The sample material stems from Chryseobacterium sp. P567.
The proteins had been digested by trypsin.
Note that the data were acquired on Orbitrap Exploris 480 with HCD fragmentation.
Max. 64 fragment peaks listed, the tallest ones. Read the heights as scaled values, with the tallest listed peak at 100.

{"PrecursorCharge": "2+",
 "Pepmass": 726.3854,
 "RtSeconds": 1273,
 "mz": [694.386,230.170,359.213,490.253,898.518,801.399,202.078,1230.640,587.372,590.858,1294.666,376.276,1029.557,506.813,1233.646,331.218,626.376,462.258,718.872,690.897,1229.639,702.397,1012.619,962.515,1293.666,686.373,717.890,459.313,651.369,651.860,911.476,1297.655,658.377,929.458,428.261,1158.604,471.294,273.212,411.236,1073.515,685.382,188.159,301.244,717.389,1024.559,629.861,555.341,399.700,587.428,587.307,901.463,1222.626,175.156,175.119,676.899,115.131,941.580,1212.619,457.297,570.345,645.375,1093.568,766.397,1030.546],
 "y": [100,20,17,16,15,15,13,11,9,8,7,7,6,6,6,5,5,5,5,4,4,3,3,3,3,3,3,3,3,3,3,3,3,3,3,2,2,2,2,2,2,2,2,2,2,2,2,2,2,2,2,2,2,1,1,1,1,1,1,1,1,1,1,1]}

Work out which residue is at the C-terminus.
Lysine (K).

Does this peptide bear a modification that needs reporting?
Reportable modification: yes; a TMT 6/10/11-plex tag on the N-terminus, oxidation on M7 and a TMT 6/10/11-plex tag on K8.

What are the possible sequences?
(tmt)-EMPVDQM(ox)K(tmt), probability 99%

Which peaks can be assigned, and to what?
376.276  y1
651.369  y3
766.397  y4
962.515  y6
359.213  b1
490.253  b2
587.307  b3
686.373  b4
801.399  b5
929.458  b6
459.313  y2-CH4SO
587.372  y3-CH4SO
702.397  y4-CH4SO
898.518  y6-CH4SO
1029.557  y7-CH4SO
331.218  a1
462.258  a2
658.377  a4
901.463  a6
694.386  precursor-CH4SO 2+
230.170  whole tag